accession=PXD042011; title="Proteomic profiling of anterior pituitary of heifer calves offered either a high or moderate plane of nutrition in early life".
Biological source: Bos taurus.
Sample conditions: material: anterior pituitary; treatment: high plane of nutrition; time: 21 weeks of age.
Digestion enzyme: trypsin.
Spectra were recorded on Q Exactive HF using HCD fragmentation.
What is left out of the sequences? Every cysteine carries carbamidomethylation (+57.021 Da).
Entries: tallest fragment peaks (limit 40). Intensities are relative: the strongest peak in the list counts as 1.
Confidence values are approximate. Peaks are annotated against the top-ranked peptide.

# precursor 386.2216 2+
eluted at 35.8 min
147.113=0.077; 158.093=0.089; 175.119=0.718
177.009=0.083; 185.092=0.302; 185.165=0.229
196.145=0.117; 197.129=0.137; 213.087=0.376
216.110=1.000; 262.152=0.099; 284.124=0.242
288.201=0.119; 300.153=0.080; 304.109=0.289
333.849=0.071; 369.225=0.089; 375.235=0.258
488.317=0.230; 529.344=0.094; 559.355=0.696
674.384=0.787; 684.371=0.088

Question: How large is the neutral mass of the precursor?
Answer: That works out to 770.429 Da: (m/z − 1.00728) × 2.

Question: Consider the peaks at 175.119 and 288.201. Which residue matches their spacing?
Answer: The gap comes to 113.082. The residue that fits is leucine or isoleucine (L/I), residue mass 113.084.

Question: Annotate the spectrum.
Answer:
m/z 175.119: y1 +R
m/z 288.201: y2 +L
m/z 488.317: y4 +SL
m/z 559.355: y5 +A
m/z 213.087: b2 +DP
m/z 284.124: b3 +A
m/z 158.093: y1-NH3
m/z 185.092: a2

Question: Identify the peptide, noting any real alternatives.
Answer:
1. DPASLLR - 85%